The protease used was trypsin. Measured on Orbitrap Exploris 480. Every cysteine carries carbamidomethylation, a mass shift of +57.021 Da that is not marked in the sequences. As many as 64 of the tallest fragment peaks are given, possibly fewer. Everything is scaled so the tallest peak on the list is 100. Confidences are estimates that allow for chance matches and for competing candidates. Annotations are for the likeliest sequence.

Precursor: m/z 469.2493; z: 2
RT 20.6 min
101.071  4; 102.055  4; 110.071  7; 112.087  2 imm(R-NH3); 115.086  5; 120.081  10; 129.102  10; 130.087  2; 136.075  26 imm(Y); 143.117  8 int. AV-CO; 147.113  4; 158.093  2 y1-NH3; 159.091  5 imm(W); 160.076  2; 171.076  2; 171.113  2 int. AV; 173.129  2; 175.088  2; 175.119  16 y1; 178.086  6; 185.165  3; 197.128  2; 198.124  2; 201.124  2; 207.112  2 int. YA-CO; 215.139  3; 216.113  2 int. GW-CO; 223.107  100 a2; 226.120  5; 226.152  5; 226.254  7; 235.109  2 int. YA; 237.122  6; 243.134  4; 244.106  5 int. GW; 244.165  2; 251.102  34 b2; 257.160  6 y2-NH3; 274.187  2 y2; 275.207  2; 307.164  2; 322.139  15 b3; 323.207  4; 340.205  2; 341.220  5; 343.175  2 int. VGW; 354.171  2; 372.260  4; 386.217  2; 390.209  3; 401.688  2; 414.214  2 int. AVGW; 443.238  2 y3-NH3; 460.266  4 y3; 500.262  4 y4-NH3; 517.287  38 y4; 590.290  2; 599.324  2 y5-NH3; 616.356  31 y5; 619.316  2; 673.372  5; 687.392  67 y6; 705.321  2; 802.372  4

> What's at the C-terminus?
Residue: arginine (R).

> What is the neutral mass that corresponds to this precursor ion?
Neutral mass = 2 × (m/z − 1.00728) = 936.484 Da.

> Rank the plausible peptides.
SYAVGWVR
Assignment confidence: confident

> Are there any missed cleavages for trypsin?
No missed cleavages.

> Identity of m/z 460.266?
m/z: 460.266 | Ion: y3 | Description: the last 3 residues (WVR), charge 1+

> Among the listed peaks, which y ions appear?
y1, y2, y3, y4, y5 and y6.